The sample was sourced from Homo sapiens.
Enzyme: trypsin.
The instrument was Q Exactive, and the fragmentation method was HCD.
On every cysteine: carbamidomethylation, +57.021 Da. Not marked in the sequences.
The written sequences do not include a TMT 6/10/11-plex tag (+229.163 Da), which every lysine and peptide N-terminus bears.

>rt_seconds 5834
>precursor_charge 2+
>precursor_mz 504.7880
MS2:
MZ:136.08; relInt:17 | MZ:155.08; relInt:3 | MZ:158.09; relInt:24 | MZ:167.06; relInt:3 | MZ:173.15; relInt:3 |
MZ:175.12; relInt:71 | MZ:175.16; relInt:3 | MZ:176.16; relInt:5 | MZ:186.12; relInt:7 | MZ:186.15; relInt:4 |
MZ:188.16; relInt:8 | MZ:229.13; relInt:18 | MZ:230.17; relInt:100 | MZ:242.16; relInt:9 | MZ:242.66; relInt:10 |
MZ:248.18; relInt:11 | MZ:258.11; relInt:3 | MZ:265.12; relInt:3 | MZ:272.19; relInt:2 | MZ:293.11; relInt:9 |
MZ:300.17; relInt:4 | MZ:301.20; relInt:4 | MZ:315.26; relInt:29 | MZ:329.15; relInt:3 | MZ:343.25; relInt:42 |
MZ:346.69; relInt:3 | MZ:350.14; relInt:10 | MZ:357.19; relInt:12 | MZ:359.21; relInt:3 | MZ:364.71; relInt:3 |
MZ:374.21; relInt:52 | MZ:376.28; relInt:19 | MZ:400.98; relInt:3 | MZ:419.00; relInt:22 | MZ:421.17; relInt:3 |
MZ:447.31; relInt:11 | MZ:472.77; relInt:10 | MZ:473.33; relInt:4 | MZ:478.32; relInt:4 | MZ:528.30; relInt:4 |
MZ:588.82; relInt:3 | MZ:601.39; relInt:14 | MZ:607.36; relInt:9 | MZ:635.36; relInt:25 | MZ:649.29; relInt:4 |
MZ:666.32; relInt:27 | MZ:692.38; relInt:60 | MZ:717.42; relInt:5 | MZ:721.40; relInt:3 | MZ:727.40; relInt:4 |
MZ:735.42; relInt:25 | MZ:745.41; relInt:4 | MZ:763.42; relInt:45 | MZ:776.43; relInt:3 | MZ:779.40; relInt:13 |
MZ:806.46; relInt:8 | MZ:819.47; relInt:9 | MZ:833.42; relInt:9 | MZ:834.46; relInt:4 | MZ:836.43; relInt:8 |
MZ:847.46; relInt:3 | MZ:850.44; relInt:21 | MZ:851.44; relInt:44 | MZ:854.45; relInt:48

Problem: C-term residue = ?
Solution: Arginine [R].

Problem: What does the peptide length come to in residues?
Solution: The peptide is 7 residues long.

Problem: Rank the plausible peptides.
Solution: IYEGAAR
ID confidence: 95%

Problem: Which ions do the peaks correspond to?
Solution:
136.08	immonium Y
158.09	y1-NH3
175.12	y1
229.13	y2-NH3
230.17	cleaved tag
258.11	internal EGA
265.12	internal YE-CO
293.11	internal YE
300.17	y3-NH3
315.26	a1
329.15	internal EGAA
343.25	b1
350.14	internal YEG
357.19	y4-NH3
374.21	y4
421.17	internal YEGA
478.32	a2
607.36	a3
635.36	b3
649.29	y6-NH3
666.32	y6
692.38	b4
735.42	a5
745.41	b5-H2O
763.42	b5
806.46	a6
834.46	b6